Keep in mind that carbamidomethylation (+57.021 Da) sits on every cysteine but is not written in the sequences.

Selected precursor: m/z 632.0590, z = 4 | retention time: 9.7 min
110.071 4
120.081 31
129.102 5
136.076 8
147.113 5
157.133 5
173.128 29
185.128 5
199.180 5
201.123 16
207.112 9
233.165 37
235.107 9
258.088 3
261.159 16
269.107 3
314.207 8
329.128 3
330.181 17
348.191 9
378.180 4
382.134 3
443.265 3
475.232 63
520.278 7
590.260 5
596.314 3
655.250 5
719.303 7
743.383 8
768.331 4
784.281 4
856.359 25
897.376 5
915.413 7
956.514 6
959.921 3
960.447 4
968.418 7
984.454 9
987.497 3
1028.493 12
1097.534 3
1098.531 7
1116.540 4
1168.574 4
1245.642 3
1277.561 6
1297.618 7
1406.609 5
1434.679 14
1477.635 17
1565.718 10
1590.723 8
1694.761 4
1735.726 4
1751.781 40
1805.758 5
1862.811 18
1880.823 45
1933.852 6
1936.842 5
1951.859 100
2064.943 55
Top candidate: IFSIIAEGEMHEAIKHEDPCAK
Certainty: 0.99
Lower-ranked matches: nothing close
Elemental formula: C110H173N29O35S2 | Calculated mass: 2524.2090 Da | Mass error: -0.8 ppm | Bond coverage: 19 of 21 | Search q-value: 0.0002 | Observed mass: 2524.207 Da
Annotated peaks:
- y1, 147.113
- y3, 378.180
- y4, 475.232
- y5, 590.260
- y6, 719.303
- y7, 856.359
- y8, 984.454
- y9, 1097.534
- y10, 1168.574
- y11, 1297.618
- y12, 1434.679
- y13, 1565.718
- y14, 1694.761
- y15, 1751.781
- y16, 1880.823
- y17, 1951.859
- y18, 2064.943
- b2, 261.159
- b3, 348.191
- y1-H2O, 129.102
- y2-NH3, 201.123
- y16-H2O, 1862.811
- y17-H2O, 1933.852
- b3-H2O, 330.181
- b4-H2O, 443.265
- a2, 233.165
- int(IA-CO), 157.133
- int(IA), 185.128
- int(FS-CO), 207.112
- int(FS), 235.107
- int(MH), 269.107
- int(SII), 314.207
- int(PCA), 329.128
- int(HED), 382.134
- immonium H, 110.071
- immonium F, 120.081

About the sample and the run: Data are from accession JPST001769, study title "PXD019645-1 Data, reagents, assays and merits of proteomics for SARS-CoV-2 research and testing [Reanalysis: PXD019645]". The protease here was trypsin. Data were collected on Orbitrap Fusion Lumos.